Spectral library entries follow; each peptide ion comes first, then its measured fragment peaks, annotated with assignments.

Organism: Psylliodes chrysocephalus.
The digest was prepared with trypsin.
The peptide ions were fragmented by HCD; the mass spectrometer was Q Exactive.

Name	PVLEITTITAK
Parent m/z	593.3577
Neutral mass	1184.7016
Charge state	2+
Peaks
84.045(0.046) "immonium E-H2O"
84.081(0.069) "immonium K-NH3"
86.097(0.503) "immonium L/I"
101.071(0.073)
102.055(0.067) "immonium E"
104.053(0.047)
110.071(0.054)
120.081(0.610)
129.102(0.228) "y(1)-H2O"
130.086(0.083) "y(1)-NH3"
136.076(0.546)
147.113(0.229) "y(1)"
159.091(0.080)
169.133(1.000) "a(2)"
175.119(0.090)
185.165(0.071) "internal-VL-CO"
187.144(0.061) "internal-IT-CO"
197.128(0.732) "b(2)"
199.180(0.040)
201.123(0.225) "y(2)-NH3"
213.160(0.057) "internal-VL"
215.139(0.104) "internal-IT"
218.149(0.041) "y(2)"
221.128(0.056)
229.117(0.093)
235.145(0.085)
243.133(0.089) "internal-LE"
244.165(0.043)
247.111(0.140)
260.196(0.097)
263.139(0.120)
283.144(0.507)
293.112(0.066)
294.181(0.133)
300.156(0.097)
310.211(0.129) "b(3)"
311.139(0.167)
319.197(0.113) "y(3)"
331.234(0.100)
334.176(0.271)
407.265(0.060)
439.255(0.151) "b(4)"
440.180(0.083)
518.294(0.128)
533.332(0.053) "y(5)"
540.305(0.059)
575.303(0.057)
616.382(0.055)
631.380(0.104)
632.385(0.105)
634.377(0.145) "y(6)"
698.393(0.071)
744.458(0.073)
745.466(0.110)
747.464(0.135) "y(7)"
829.487(0.045)
856.478(0.042)
873.502(0.087)
874.507(0.216)
876.503(0.203) "y(8)"
956.459(0.054)
989.586(0.448) "y(9)"
1037.565(0.058)
1088.654(0.079) "y(10)"
$$$$
Conf.: 99%

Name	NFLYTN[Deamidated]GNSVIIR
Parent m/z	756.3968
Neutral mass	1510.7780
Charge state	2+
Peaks
110.072(0.038)
120.081(0.249) "immonium F"
129.102(0.052)
130.065(0.041)
136.076(0.184) "immonium Y"
147.113(0.043)
157.133(0.119)
175.087(0.047)
175.119(0.143) "y(1)"
185.129(0.253)
217.098(0.100)
233.128(0.047)
233.165(0.060) "internal-FL-CO"
234.124(0.887) "a(2)"
245.093(0.049) "b(2)-NH3"
249.160(0.095) "internal-LY-CO"
253.191(0.037)
261.159(0.052) "internal-FL"
262.119(0.860) "b(2)"
265.118(0.037) "internal-YT"
277.155(0.057) "internal-LY"
288.202(0.072) "y(2)"
298.212(0.148)
314.146(0.031)
316.165(0.089)
330.181(0.031)
341.219(0.065)
347.207(0.064) "a(3)"
357.192(0.106) "b(3)-H2O"
358.174(0.096) "b(3)-NH3"
375.202(1.000) "b(3)"
401.288(0.083) "y(3)"
487.767(0.061) "y(9)²⁺"
560.283(0.036)
560.794(0.028)
587.386(0.042) "y(5)"
616.835(0.039) "y(11)-H2O²⁺"
626.393(0.058)
674.912(0.037)
701.435(0.044) "y(6)"
704.363(0.028)
758.452(0.332) "y(7)"
844.511(0.032)
845.515(0.039)
856.475(0.039)
873.479(0.469) "y(8)"
882.463(0.029)
899.532(0.087)
900.532(0.123)
956.512(0.029) "y(9)-H2O"
957.506(0.036) "y(9)-NH3"
974.527(0.788) "y(9)"
1028.577(0.035)
1085.613(0.039)
1086.619(0.048)
1119.579(0.062) "y(10)-H2O"
1137.590(0.696) "y(10)"
1141.632(0.049)
1142.634(0.123)
1143.633(0.157)
1212.663(0.028)
1213.669(0.107)
1214.671(0.169)
1250.674(0.259) "y(11)"
$$$$
Conf.: 99%